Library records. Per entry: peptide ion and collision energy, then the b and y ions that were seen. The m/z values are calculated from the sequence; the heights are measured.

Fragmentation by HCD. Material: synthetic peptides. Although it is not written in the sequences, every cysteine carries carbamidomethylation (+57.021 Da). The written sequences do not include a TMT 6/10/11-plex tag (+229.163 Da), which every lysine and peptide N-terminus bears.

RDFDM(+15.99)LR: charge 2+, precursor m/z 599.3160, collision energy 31
mass=175.119, height=33 = y1; mass=288.203, height=7 = y2; mass=382.200, height=9 = b4(2+); mass=386.271, height=20 = b1; mass=435.238, height=51 = y3; mass=501.298, height=19 = b2
mass=648.367, height=2 = b3; mass=697.334, height=15 = y5; mass=763.394, height=100 = b4; mass=812.361, height=17 = y6; mass=910.429, height=3 = b5; mass=1023.513, height=12 = b6

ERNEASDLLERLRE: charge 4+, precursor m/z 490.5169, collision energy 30
mass=148.060, height=2 = y1; mass=258.161, height=7 = b2(2+); mass=287.177, height=10 = y4(2+); mass=315.182, height=3 = b3(2+); mass=359.213, height=1 = b1; mass=379.703, height=9 = b4(2+)
mass=408.240, height=1 = y6(2+); mass=415.222, height=1 = b5(2+); mass=417.246, height=3 = y3; mass=464.782, height=76 = y7(2+); mass=482.251, height=2 = y12(3+); mass=514.941, height=4 = b11(3+)
mass=516.251, height=100 = b7(2+); mass=522.296, height=3 = y8(2+); mass=534.285, height=2 = y13(3+); mass=565.812, height=14 = y9(2+); mass=572.793, height=21 = b8(2+); mass=601.330, height=19 = y10(2+)
mass=629.335, height=4 = b9(2+); mass=665.852, height=3 = y11(2+); mass=693.857, height=3 = b10(2+); mass=722.873, height=2 = y12(2+)

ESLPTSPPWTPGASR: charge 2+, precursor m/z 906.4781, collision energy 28
mass=175.119, height=10 = y1; mass=262.151, height=2 = y2; mass=359.213, height=31 = b1; mass=446.245, height=41 = b2; mass=484.751, height=4 = y9(2+); mass=487.262, height=28 = y5
mass=559.329, height=100 = b3; mass=588.310, height=8 = y6; mass=627.317, height=3 = y12(2+); mass=656.382, height=4 = b4; mass=757.429, height=12 = b5; mass=774.389, height=1 = y7
mass=844.461, height=44 = b6; mass=871.442, height=8 = y8; mass=968.495, height=39 = y9; mass=1055.527, height=8 = y10; mass=1156.575, height=3 = y11; mass=1224.646, height=3 = b9
mass=1253.627, height=51 = y12; mass=1325.694, height=6 = b10; mass=1366.711, height=5 = y13; mass=1453.743, height=6 = y14

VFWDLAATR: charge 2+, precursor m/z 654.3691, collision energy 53
mass=175.119, height=100 = y1; mass=276.167, height=15 = y2; mass=329.239, height=92 = b1; mass=347.204, height=8 = y3; mass=418.241, height=9 = y4; mass=476.307, height=38 = b2
mass=531.325, height=35 = y5; mass=646.352, height=3 = y6; mass=662.386, height=7 = b3; mass=777.413, height=63 = b4; mass=832.431, height=1 = y7; mass=890.497, height=3 = b5

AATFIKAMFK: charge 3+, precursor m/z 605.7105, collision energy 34
mass=301.207, height=34 = b1; mass=372.244, height=22 = b2; mass=376.276, height=100 = y1; mass=473.292, height=13 = b3; mass=523.344, height=37 = y2; mass=541.843, height=32 = y5(2+)
mass=545.855, height=66 = b6(2+); mass=581.373, height=57 = b7(2+); mass=598.385, height=27 = y6(2+); mass=620.361, height=17 = b4; mass=646.894, height=43 = b8(2+); mass=654.385, height=31 = y3
mass=671.920, height=21 = y7(2+); mass=720.428, height=34 = b9(2+); mass=722.444, height=29 = y8(2+); mass=725.422, height=33 = y4; mass=733.445, height=11 = b5; mass=757.962, height=43 = y9(2+)